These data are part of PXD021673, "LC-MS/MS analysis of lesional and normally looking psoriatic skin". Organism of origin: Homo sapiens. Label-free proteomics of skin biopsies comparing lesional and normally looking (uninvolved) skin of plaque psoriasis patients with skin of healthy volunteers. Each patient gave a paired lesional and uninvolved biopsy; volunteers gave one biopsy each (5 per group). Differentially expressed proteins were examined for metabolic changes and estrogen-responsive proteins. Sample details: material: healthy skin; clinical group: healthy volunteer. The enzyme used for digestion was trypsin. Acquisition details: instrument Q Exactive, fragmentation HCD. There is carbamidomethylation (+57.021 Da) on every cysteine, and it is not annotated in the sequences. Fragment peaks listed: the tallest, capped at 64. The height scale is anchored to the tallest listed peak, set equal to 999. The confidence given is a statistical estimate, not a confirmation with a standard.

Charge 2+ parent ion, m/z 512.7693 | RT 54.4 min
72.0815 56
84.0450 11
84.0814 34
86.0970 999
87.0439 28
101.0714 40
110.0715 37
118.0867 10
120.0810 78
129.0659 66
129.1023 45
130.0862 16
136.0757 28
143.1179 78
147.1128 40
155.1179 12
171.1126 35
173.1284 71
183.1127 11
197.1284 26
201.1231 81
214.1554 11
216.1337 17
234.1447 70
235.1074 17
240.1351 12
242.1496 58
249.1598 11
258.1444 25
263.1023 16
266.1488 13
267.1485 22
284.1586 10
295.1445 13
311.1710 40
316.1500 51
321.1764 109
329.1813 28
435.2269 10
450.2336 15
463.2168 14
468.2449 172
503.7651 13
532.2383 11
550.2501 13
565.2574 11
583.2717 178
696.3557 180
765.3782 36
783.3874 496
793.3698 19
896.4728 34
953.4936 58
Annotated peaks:
- 147.1128: y1 +K
- 234.1447: y2 +S
- 321.1764: y3 +S
- 468.2449: y4 +F
- 583.2717: y5 +D
- 696.3557: y6 +L
- 783.3874: y7 +S
- 896.4728: y8 +L
- 953.4936: y9 +G
- 129.0659: b2 +AG
- 242.1496: b3 +L
- 329.1813: b4 +S
- 129.1023: y1-H2O
- 130.0862: y1-NH3
- 216.1337: y2-H2O
- 450.2336: y4-H2O
- 565.2574: y5-H2O
- 765.3782: y7-H2O
- 311.1710: b4-H2O
- 101.0714: a2
- 214.1554: a3
- 503.7651: precursor-H2O^2
- 143.1179: int. GL-CO
- 171.1126: int. GL
- 173.1284: int. LS-CO
- 183.1127: int. LS-H2O
- 201.1231: int. LS
- 235.1074: int. FS
- 240.1351: int. GLS-H2O
- 258.1444: int. GLS
- 263.1023: int. DF
- 316.1500: int. SLD
- 463.2168: int. SLDF
- 84.0814: Imm-K-NH3
- 86.0970: Imm-L/I
- 120.0810: Imm-F
Rank 1: AGLSLDFSSK
Chance of being right: 99%
Chemical formula: C45H73N11O16 | Calculated monoisotopic mass: 1023.5237 Da | Explained intensity: 91% | Bond coverage: 9 of 9 | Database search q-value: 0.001 | Peptide ends: one end was not made by the enzyme